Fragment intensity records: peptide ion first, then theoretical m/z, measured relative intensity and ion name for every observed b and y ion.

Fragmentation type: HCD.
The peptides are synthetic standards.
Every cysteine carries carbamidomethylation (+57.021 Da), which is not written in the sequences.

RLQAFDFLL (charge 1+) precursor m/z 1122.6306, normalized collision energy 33
270.1924 / 0.03 (b2)
398.2510 / 0.03 (b3)
469.2881 / 0.03 (b4)
616.3566 / 0.05 (b5)
731.3835 / 1.00 (b6)
878.4519 / 0.06 (b7)
991.5359 / 0.06 (b8)

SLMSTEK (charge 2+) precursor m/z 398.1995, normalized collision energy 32
147.1128 / 0.19 (y1)
201.1234 / 0.28 (b2)
276.1554 / 0.19 (y2)
377.2031 / 0.25 (y3)
464.2351 / 0.46 (y4)
595.2756 / 1.00 (y5)
708.3597 / 0.04 (y6)

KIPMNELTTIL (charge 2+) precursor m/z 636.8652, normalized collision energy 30
132.1019 / 0.27 (y1)
242.1863 / 0.35 (b2)
245.1860 / 0.45 (y2)
339.2391 / 0.02 (b3)
346.2336 / 0.04 (y3)
357.1862 / 0.08 (b6 2+)
413.7282 / 0.14 (b7 2+)
447.2813 / 0.03 (y4)
464.2520 / 0.07 (b8 2+)
470.2795 / 0.05 (b4)
514.7759 / 0.07 (b9 2+)
571.3179 / 0.08 (b10 2+)
584.3225 / 0.02 (b5)
713.3651 / 0.23 (b6)
826.4492 / 0.19 (b7)
927.4968 / 0.23 (b8)
1028.5444 / 1.00 (b9)
1031.5442 / 0.11 (y9)
1141.6285 / 0.18 (b10)

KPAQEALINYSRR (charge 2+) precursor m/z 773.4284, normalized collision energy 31
175.1190 / 0.87 (y1)
226.1550 / 0.13 (b2)
297.1921 / 0.04 (b3)
554.2933 / 0.16 (b5)
581.3154 / 0.05 (y4)
625.3304 / 0.20 (b6)
660.8546 / 0.44 (y11 2+)
686.3726 / 0.15 (b12 2+)
709.3810 / 1.00 (y12 2+)
738.4145 / 0.05 (b7)
808.4424 / 0.05 (y6)
851.4985 / 0.09 (b8)
921.5265 / 0.05 (y7)
965.5414 / 0.07 (b9)
992.5636 / 0.15 (y8)
1121.6062 / 0.07 (y9)
1215.6368 / 0.05 (b11)
1249.6648 / 0.09 (y10)
1320.7019 / 0.11 (y11)
1371.7379 / 0.47 (b12)

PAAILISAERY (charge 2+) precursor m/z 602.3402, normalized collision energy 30
169.0972 / 0.44 (b2)
240.1343 / 1.00 (b3)
338.1823 / 0.05 (y2)
353.2183 / 0.63 (b4)
466.3024 / 0.40 (b5)
467.2249 / 0.04 (y3)
511.8033 / 0.04 (b10 2+)
538.2620 / 0.13 (y4)
579.3865 / 0.07 (b6)
625.2940 / 0.63 (y5)
666.4185 / 0.02 (b7)
738.3781 / 0.80 (y6)
851.4622 / 1.00 (y7)
964.5462 / 0.29 (y8)
1035.5834 / 0.44 (y9)
1106.6205 / 0.23 (y10)

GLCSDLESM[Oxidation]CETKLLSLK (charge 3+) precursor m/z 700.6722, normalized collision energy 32
147.1128 / 0.69 (y1)
171.1128 / 0.57 (b2)
260.1969 / 0.33 (y2)
331.1435 / 0.34 (b3)
347.2289 / 0.68 (y3)
460.3130 / 0.35 (y4)
533.2025 / 0.10 (b5)
546.3101 / 0.13 (y9 2+)
573.3970 / 0.23 (y5)
619.8278 / 0.27 (y10 2+)
663.3438 / 0.82 (y11 2+)
701.4920 / 0.11 (y6)
727.8651 / 0.57 (y12 2+)
784.4071 / 0.45 (y13 2+)
802.5397 / 0.12 (y7)
841.9206 / 0.59 (y14 2+)
885.4366 / 1.00 (y15 2+)
931.5823 / 0.15 (y8)
965.4520 / 0.74 (y16 2+)
1091.6129 / 0.37 (y9)
1238.6483 / 0.10 (y10)
1325.6803 / 0.28 (y11)
1454.7229 / 0.11 (y12)

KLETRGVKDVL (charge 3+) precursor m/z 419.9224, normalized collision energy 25
132.1019 / 0.29 (y1)
231.1703 / 0.05 (y2)
371.2289 / 0.10 (b3)
444.2691 / 0.33 (y8 2+)
456.7849 / 0.10 (b8 2+)
508.7904 / 0.43 (y9 2+)
514.2984 / 0.24 (b9 2+)
563.8326 / 0.52 (b10 2+)
565.3324 / 1.00 (y10 2+)

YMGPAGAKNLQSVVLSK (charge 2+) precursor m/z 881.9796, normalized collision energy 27
234.1448 / 0.43 (y2)
347.2289 / 0.43 (y3)
446.2973 / 0.29 (y4)
659.3347 / 0.14 (b13 2+)
706.4170 / 0.29 (y14 2+)
708.8688 / 0.14 (b14 2+)
734.9277 / 1.00 (y15 2+)
1416.7303 / 0.14 (b14)

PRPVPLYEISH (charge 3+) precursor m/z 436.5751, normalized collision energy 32
156.0768 / 0.44 (y1)
225.6448 / 0.07 (b4 2+)
243.1088 / 0.44 (y2)
254.1611 / 0.13 (b2)
274.1712 / 0.23 (b5 2+)
324.6530 / 0.03 (y5 2+)
330.7132 / 0.02 (b6 2+)
351.2139 / 0.02 (b3)
356.1928 / 0.15 (y3)
429.7214 / 0.02 (y7 2+)
450.2823 / 1.00 (b4)
485.2354 / 0.13 (y4)
547.3351 / 0.01 (b5)
648.2988 / 0.21 (y5)
660.4191 / 0.28 (b6)
761.3828 / 0.03 (y6)

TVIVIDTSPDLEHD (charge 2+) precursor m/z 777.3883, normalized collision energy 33
201.1234 / 1.00 (b2)
271.1037 / 0.36 (y2)
314.2074 / 0.84 (b3)
400.1463 / 0.10 (y3)
413.2758 / 0.28 (b4)
513.2303 / 0.13 (y4)
526.3599 / 0.02 (b5)
628.2573 / 0.03 (y5)
725.3101 / 0.44 (y6)
812.3421 / 0.17 (y7)
913.3898 / 0.22 (y8)
1028.4167 / 0.39 (y9)
1141.5007 / 0.48 (y10)
1240.5692 / 0.25 (y11)
1353.6532 / 0.09 (y12)

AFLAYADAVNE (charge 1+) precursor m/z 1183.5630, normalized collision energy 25
219.1128 / 0.13 (b2)
262.1034 / 0.24 (y2)
332.1969 / 0.56 (b3)
361.1718 / 0.09 (y3)
403.2340 / 0.81 (b4)
432.2089 / 0.03 (y4)
547.2358 / 0.08 (y5)
566.2973 / 0.59 (b5)
618.2729 / 0.16 (y6)
637.3344 / 0.55 (b6)
752.3614 / 0.66 (b7)
781.3363 / 0.15 (y7)
823.3985 / 1.00 (b8)
852.3734 / 0.05 (y8)
922.4669 / 0.52 (b9)
965.4575 / 0.03 (y9)
1036.5098 / 0.05 (b10)

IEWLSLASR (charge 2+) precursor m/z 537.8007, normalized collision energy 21
175.1190 / 0.02 (y1)
243.1339 / 0.72 (b2)
262.1510 / 0.06 (y2)
333.1881 / 0.10 (y3)
416.7374 / 0.30 (y7 2+)
429.2133 / 0.30 (b3)
446.2722 / 0.10 (y4)
481.2587 / 0.04 (y8 2+)
533.3042 / 0.58 (y5)
542.2973 / 0.12 (b4)
629.3293 / 0.03 (b5)
646.3882 / 0.32 (y6)
742.4134 / 0.01 (b6)
813.4505 / 0.02 (b7)
832.4676 / 1.00 (y7)
961.5101 / 0.11 (y8)